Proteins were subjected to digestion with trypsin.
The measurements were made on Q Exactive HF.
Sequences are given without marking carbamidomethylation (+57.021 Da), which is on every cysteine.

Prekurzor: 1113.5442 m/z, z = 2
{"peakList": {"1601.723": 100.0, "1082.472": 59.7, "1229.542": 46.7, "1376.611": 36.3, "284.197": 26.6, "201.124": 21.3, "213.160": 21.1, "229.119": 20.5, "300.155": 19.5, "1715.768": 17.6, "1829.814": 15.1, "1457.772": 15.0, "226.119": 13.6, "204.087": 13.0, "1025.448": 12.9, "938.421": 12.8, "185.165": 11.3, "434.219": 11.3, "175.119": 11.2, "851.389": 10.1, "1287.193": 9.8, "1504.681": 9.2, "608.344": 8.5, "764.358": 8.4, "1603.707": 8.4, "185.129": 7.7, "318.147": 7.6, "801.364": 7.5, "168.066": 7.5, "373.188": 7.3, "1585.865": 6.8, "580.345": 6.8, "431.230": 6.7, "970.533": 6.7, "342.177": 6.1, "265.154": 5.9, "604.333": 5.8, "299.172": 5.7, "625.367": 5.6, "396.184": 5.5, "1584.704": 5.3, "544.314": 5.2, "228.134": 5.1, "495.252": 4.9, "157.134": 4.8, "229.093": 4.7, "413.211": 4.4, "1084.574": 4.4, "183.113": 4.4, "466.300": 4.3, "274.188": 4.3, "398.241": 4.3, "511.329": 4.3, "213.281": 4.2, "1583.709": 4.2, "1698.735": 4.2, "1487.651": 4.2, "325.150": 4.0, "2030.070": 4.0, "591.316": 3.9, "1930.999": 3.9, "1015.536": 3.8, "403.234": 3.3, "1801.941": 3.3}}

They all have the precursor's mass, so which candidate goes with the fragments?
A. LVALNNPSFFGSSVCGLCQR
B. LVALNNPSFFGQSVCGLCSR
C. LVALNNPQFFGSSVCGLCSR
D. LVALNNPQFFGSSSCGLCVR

LVALNNPQFFGSSSCGLCVR, choice D.

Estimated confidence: very high, 99%
Labelled peaks:
m/z 175.119: y1
m/z 274.188: y2
m/z 434.219: y3
m/z 764.358: y6
m/z 851.389: y7
m/z 938.421: y8
m/z 1025.448: y9
m/z 1082.472: y10
m/z 1229.542: y11
m/z 1376.611: y12
m/z 1504.681: y13
m/z 1601.723: y14
m/z 801.364: y14(2+)
m/z 1715.768: y15
m/z 1829.814: y16
m/z 213.160: b2
m/z 284.197: b3
m/z 511.329: b5
m/z 625.367: b6
m/z 1487.651: y13-NH3
m/z 1583.709: y14-H2O
m/z 1584.704: y14-NH3
m/z 1698.735: y15-NH3
m/z 608.344: b6-NH3
m/z 185.165: a2
m/z 157.134: internal AL-CO
m/z 185.129: internal AL
m/z 226.119: internal PQ
m/z 228.134: internal LN
m/z 229.093: internal NN
m/z 299.172: internal ALN
m/z 342.177: internal LNN
m/z 373.188: internal PQF
m/z 398.241: internal VALN